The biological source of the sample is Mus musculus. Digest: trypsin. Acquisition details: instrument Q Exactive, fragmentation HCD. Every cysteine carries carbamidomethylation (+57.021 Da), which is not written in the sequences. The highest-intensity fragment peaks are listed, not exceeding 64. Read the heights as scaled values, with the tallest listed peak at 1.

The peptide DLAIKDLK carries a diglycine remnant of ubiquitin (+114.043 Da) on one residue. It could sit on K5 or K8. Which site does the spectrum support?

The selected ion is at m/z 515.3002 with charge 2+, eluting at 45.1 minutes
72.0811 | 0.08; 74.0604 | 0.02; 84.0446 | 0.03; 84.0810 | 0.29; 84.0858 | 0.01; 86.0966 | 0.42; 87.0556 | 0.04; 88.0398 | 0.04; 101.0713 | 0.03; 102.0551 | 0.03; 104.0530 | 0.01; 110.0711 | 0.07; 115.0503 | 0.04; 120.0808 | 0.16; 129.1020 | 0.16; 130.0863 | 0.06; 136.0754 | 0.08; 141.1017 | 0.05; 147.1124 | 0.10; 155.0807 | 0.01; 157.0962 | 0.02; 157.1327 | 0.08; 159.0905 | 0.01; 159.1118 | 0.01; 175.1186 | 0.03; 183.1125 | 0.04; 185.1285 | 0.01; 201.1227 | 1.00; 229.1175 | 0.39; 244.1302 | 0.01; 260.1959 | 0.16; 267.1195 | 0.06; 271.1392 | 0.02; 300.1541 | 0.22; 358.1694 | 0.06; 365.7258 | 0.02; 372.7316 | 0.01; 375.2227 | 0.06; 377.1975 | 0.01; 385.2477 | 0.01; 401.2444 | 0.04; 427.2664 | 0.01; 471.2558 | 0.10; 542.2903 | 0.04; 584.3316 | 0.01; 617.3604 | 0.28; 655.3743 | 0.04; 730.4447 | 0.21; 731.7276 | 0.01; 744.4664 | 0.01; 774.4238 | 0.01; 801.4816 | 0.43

site: K5 | peptide: DLAIK[+114.0429]DLK. ion(s): y1 at 147.1124, y2 at 260.1959 and y3 at 375.2227 | fits: K5 | does not fit: K8.

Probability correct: 99%
Peaks accounted for: Imm-K-NH3 84.0810 | Imm-L/I 86.0966 | a1 88.0398 | y1-H2O 129.1020 | y1-NH3 130.0863 | y1 147.1124 | internal-LA-CO 157.1327 | internal-LA 185.1285 | a2 201.1227 | b2 229.1175 | y2 260.1959 | b3 300.1541 | internal-K[+114.0429]D 358.1694 | y5(2+) 365.7258 | y3 375.2227 | y6(2+) 401.2444 | internal-AIK[+114.0429] 427.2664 | internal-IK[+114.0429]D 471.2558 | internal-AIK[+114.0429]D 542.2903 | y4 617.3604 | b5 655.3743 | y5 730.4447 | y6 801.4816